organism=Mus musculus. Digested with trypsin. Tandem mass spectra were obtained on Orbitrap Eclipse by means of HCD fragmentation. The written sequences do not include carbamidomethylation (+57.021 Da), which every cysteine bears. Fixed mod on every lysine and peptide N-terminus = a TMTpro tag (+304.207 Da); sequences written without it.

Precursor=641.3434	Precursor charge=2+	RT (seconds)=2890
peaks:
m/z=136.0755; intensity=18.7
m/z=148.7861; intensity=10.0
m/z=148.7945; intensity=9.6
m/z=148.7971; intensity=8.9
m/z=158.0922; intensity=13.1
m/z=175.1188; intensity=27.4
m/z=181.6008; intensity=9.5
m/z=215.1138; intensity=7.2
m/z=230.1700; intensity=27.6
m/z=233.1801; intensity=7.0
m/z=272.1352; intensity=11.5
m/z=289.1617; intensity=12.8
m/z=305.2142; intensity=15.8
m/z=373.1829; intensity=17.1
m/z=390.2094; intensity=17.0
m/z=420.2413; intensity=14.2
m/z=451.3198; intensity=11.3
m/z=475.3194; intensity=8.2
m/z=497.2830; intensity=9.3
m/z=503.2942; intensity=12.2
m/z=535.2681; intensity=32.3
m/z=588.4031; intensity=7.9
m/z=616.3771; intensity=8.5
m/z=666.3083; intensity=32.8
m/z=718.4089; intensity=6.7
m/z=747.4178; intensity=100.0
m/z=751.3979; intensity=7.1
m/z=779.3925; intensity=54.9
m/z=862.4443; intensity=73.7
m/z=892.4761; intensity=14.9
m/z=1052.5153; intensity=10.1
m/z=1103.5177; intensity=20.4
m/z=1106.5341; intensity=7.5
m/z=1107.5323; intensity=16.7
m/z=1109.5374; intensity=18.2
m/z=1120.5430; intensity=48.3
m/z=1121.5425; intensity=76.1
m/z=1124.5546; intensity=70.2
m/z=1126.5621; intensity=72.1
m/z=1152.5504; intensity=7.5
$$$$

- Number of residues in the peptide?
  The peptide is 9 residues long.

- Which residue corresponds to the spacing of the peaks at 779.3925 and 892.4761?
  The gap is 113.0836, which matches leucine or isoleucine (L/I), residue mass 113.0841.

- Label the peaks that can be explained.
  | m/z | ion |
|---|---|
| 175.1188 | y(1) +R |
| 289.1617 | y(3) +GG |
| 390.2094 | y(4) +T |
| 503.2942 | y(5) +I |
| 616.3771 | y(6) +L |
| 747.4178 | y(7) +M |
| 862.4443 | y(8) +D |
| 420.2413 | b(1) +D |
| 535.2681 | b(2) +D |
| 666.3083 | b(3) +M |
| 779.3925 | b(4) +L |
| 892.4761 | b(5) +I |
| 158.0922 | y(1)-NH3 |
| 215.1138 | y(2)-NH3 |
| 272.1352 | y(3)-NH3 |
| 373.1829 | y(4)-NH3 |
| 751.3979 | a(4) |
| 305.2142 | whole tag |

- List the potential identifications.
  DDMLITGGR
Chance of being right: 0.99

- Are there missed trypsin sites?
  There are none.

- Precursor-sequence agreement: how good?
  The calculated m/z comes out at 641.3432, for an error of +0.2 ppm.

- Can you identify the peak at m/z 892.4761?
  The ion b(5) gives the peak at m/z 892.4761; it corresponds to the first 5 residues (DDMLI), charge 1+.